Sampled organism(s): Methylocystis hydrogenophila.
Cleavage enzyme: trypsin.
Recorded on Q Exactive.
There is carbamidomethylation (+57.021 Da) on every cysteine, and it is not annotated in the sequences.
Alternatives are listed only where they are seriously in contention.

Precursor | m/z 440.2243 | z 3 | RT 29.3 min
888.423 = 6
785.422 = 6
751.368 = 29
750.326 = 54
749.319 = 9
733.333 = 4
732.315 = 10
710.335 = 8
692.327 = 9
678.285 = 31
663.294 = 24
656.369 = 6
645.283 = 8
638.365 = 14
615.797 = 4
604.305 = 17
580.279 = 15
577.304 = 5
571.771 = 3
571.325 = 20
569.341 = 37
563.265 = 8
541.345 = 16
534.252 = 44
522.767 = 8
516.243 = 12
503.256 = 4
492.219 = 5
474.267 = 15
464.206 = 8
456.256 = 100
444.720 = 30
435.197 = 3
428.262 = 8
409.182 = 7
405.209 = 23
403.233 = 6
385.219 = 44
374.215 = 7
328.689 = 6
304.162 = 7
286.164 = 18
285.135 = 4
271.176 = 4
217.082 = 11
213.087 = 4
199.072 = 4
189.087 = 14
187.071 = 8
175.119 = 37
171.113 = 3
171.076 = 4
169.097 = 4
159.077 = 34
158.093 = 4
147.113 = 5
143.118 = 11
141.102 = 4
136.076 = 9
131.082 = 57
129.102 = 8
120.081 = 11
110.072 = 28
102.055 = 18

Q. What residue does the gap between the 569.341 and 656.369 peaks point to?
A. Gap: 87.028 | Match: serine (S) | Residue mass: 87.032

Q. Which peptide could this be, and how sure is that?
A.
* RLDAISEETER, very high

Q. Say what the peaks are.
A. imm E = 102.06, y1-NH3 = 158.09, DA-CO internal = 159.08, y1 = 175.12, DA internal = 187.07, SE-CO internal = 189.09, SE-H2O internal = 199.07, SE internal = 217.08, y2 = 304.16, b6^2 = 328.69, b3 = 385.22, y3 = 405.21, a4 = 428.26, b4 = 456.26, y4-H2O = 516.24, y4 = 534.25, a5 = 541.35, b5 = 569.34, b6-H2O = 638.37, y5-H2O = 645.28, b6 = 656.37, y5 = 663.29, y6-H2O = 732.32, y6 = 750.33, b7 = 785.42